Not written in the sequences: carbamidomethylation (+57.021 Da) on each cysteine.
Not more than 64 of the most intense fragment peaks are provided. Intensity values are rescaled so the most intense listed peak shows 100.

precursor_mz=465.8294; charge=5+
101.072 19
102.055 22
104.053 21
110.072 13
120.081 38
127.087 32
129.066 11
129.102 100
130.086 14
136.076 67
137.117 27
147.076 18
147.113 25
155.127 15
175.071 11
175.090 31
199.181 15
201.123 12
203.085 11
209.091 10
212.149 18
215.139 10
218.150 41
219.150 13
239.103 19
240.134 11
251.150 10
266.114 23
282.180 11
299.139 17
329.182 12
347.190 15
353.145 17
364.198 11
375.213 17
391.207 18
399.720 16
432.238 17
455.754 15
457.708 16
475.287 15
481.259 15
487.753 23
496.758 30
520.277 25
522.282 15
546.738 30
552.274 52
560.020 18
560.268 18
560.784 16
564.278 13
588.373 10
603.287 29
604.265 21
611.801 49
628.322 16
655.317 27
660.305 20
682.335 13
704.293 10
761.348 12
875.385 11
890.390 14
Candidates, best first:
1. AMKDEEKMEIQEM(+15.99)QLKEAK (confidence 0.50)
2. AMKDEEKMELQEM(+15.99)QLKEAK (confidence 0.50)
Leucine and isoleucine cannot be told apart here.
Marked peaks (first sequence): imm(Q) at 101.072, imm(E) at 102.055, imm(M) at 104.053, y1-H2O+ at 129.102, y1-NH3+ at 130.086, y1+ at 147.113, a2+ at 175.090, y2-NH3+ at 201.123, b2+ at 203.085, y2+ at 218.150, y3-H2O+ at 329.182, y3+ at 347.190, y7++ at 432.238, y4+ at 475.287, y8-H2O++ at 487.753, y8++ at 496.758, b9++ at 546.738, y9-NH3++ at 552.274, y9++ at 560.784, y5+ at 588.373, b10++ at 603.287, b16+++ at 660.305, b6+ at 704.293

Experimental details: Taxon: Homo sapiens. Conditions of this sample: material: FFPE prostate tissue; extract: whole cell protein extract; method: super-SILAC spike-in, SAX fractionation, Q Exactive. The protease here was trypsin. The fragmentation method was HCD.